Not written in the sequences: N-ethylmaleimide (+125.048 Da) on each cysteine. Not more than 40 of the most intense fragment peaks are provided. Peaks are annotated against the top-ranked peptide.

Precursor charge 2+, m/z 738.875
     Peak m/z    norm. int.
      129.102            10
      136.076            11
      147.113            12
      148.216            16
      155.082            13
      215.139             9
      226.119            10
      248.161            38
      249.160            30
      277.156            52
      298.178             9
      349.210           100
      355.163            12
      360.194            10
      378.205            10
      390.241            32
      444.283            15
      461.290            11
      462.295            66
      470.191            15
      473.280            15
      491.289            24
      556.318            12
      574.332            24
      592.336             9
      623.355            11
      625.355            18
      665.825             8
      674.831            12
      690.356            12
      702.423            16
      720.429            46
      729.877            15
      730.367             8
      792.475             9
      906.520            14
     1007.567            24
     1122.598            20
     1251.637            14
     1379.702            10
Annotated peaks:
147.11: y1+ +K
461.29: y4+ +ASR
792.48: y7+ +AFI
906.52: y8+ +N
1007.57: y9+ +T
1122.60: y10+ +D
1251.64: y11+ +E
1379.70: y13+ +GA
690.36: y13++
155.08: b2+ +PG
226.12: b3+ +A
355.16: b4+ +E
470.19: b5+ +D
665.83: b13++
129.10: y1-H2O+
729.88: prec-H2O++
730.37: prec-NH3++
Rank 1: PGAEDTNAFIASRK
Posterior probability: 99%
Mods: none
Chemical formula: C63H101N19O22
Calculated mass: 1475.7369 Da
Matched intensity: 27%
Cleavages seen: 9 of 13
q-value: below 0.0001
Measured neutral mass: 1475.735 Da
Termini: one end was not made by the enzyme

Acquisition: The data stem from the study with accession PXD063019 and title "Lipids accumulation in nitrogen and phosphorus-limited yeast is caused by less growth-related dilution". The study covers Yarrowia lipolytica and Rhodotorula toruloides. Sample conditions: strain: IFO0880; material: cells; method: label-free data-dependent acquisition, Orbitrap Fusion Lumos. The digesting enzyme was trypsin. The technique used to fragment the peptides was HCD.